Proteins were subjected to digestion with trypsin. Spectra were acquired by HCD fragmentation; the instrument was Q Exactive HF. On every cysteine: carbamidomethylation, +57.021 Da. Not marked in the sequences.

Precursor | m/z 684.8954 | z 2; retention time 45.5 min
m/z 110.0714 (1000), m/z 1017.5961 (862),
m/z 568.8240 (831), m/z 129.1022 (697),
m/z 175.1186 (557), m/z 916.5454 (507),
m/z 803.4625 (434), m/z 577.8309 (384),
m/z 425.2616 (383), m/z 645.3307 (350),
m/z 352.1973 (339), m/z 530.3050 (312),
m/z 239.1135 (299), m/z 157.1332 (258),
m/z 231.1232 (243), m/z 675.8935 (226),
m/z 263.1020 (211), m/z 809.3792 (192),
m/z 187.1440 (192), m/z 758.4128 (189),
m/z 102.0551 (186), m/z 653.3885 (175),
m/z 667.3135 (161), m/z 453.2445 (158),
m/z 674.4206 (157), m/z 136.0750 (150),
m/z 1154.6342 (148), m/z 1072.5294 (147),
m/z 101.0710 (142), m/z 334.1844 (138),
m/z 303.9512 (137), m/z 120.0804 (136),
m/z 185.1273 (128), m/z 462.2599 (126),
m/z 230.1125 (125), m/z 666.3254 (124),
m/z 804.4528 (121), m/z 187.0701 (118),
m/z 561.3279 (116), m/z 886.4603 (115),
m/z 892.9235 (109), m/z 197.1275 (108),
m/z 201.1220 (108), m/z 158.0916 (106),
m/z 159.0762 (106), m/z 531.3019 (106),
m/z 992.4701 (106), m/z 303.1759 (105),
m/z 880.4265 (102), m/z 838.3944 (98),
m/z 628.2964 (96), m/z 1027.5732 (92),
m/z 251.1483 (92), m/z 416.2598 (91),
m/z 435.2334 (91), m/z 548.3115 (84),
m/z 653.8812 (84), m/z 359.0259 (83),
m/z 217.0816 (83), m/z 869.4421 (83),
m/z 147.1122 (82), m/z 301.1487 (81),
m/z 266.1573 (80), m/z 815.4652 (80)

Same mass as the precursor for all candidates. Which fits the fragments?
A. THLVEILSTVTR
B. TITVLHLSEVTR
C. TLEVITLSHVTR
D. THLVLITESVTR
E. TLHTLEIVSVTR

Select E (TLHTLEIVSVTR).

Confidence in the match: very strong
What each peak is: 102.0551 (Imm-E) | 110.0714 (Imm-H) | 158.0916 (y1-NH3) | 175.1186 (y1) | 187.1440 (a2) | 197.1275 (b2-H2O) | 201.1220 (int(VT)) | 239.1135 (int(HT)) | 251.1483 (int(LH)) | 334.1844 (b3-H2O) | 352.1973 (b3) | 435.2334 (b4-H2O) | 453.2445 (b4) | 462.2599 (y4) | 548.3115 (b5-H2O) | 561.3279 (y5) | 568.8240 (y10-H2O(2+)) | 577.8309 (y10(2+)) | 674.4206 (y6) | 675.8935 (p-H2O(2+)) | 803.4625 (y7) | 916.5454 (y8) | 1017.5961 (y9) | 1154.6342 (y10)